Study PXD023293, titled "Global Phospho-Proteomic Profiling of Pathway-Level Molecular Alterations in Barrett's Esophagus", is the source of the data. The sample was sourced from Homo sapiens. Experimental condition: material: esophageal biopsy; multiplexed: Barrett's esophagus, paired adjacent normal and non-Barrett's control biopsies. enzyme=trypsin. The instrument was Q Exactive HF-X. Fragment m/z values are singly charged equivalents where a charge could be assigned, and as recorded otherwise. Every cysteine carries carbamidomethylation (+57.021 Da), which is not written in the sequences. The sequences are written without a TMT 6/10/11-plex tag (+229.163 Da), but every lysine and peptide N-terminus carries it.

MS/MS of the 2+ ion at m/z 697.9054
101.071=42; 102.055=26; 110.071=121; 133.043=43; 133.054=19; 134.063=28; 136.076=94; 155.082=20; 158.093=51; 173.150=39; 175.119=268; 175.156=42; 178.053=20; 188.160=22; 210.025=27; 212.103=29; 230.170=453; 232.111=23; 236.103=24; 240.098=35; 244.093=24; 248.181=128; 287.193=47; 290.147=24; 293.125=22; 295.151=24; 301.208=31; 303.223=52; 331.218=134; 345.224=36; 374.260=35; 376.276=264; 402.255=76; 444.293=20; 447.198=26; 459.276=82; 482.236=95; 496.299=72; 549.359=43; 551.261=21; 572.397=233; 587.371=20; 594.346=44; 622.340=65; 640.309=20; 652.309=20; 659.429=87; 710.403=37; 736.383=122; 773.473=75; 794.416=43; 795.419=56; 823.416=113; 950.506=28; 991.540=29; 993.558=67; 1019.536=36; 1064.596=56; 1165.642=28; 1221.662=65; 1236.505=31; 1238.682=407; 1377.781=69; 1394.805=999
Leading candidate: TAGYNSPVK
Conf.: 0.99
Also possible: none close
PTMs: only the fixed ones; Elemental formula: C57[13C]8H105N13[15N]2O18; Error: -0.6 ppm; Explained intensity: 58%; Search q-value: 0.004; Source protein: Heme-binding protein 2 (HEBP2, Q9Y5Z4); Residues whose order the peaks leave open: P7-V8
Fragment annotation:
101.071=42 "unknown"; 102.055=26 "unknown"; 110.071=121 "unknown"; 133.043=43 "unknown"; 133.054=19 "unknown"; 134.063=28 "unknown"; 136.076=94 "immonium Y"; 155.082=20 "unknown"; 158.093=51 "unknown"; 173.150=39 "unknown"; 175.119=268 "unknown"; 175.156=42 "unknown"; 178.053=20 "unknown"; 188.160=22 "unknown"; 210.025=27 "unknown"; 212.103=29 "unknown"; 230.170=453 "intact tag"; 232.111=23 "unknown"; 236.103=24 "unknown"; 240.098=35 "unknown"; 244.093=24 "unknown"; 248.181=128 "unknown"; 287.193=47 "unknown"; 290.147=24 "unknown"; 293.125=22 "unknown"; 295.151=24 "unknown"; 301.208=31 "unknown"; 303.223=52 "a1"; 331.218=134 "b1"; 345.224=36 "unknown"; 374.260=35 "a2"; 376.276=264 "y1"; 402.255=76 "b2"; 444.293=20 "unknown"; 447.198=26 "unknown"; 459.276=82 "b3"; 482.236=95 "unknown"; 496.299=72 "unknown"; 549.359=43 "unknown"; 551.261=21 "unknown"; 572.397=233 "y3"; 587.371=20 "unknown"; 594.346=44 "a4"; 622.340=65 "b4"; 640.309=20 "unknown"; 652.309=20 "unknown"; 659.429=87 "y4"; 710.403=37 "unknown"; 736.383=122 "b5"; 773.473=75 "y5"; 794.416=43 "unknown"; 795.419=56 "a6"; 823.416=113 "b6"; 950.506=28 "unknown"; 991.540=29 "a8"; 993.558=67 "y7"; 1019.536=36 "b8"; 1064.596=56 "y8"; 1165.642=28 "unknown"; 1221.662=65 "unknown"; 1236.505=31 "unknown"; 1238.682=407 "unknown"; 1377.781=69 "unknown"; 1394.805=999 "precursor"